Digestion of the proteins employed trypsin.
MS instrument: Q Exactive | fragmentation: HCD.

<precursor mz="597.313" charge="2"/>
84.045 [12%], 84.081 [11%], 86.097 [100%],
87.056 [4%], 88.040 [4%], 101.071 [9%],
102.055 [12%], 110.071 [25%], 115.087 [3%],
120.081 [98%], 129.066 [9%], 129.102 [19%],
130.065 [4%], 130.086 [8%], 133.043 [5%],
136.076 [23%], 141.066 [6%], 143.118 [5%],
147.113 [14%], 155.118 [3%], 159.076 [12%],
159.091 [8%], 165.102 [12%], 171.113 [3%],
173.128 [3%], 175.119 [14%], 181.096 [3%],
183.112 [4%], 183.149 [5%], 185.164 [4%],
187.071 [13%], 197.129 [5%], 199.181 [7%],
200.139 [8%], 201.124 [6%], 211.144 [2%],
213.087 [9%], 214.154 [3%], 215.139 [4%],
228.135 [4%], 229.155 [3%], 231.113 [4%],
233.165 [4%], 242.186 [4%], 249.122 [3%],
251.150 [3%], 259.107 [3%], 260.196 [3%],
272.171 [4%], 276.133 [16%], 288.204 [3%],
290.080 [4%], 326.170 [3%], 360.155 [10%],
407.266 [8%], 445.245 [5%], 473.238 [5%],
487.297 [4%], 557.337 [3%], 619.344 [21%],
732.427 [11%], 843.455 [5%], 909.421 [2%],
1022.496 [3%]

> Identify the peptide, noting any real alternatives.
GEFQLPDFLK
Conf.: confident, 99%

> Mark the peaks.
84.045 (imm E-18) | 84.081 (imm K-17) | 86.097 (imm L/I) | 88.040 (imm D) | 101.071 (imm Q) | 102.055 (imm E) | 120.081 (imm F) | 129.102 (y(1)-18) | 130.086 (y(1)-17) | 147.113 (y(1)) | 159.076 (a(2)) | 183.149 (LP-28 internal) | 187.071 (b(2)) | 211.144 (LP internal) | 213.087 (PD internal) | 242.186 (y(2)-18) | 260.196 (y(2)) | 276.133 (FQ internal) | 326.170 (LPD internal) | 360.155 (PDF internal) | 407.266 (y(3)) | 473.238 (LPDF internal) | 619.344 (y(5)) | 732.427 (y(6)) | 843.455 (y(7)-17)

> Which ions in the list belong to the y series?
y1, y2, y3, y5 and y6.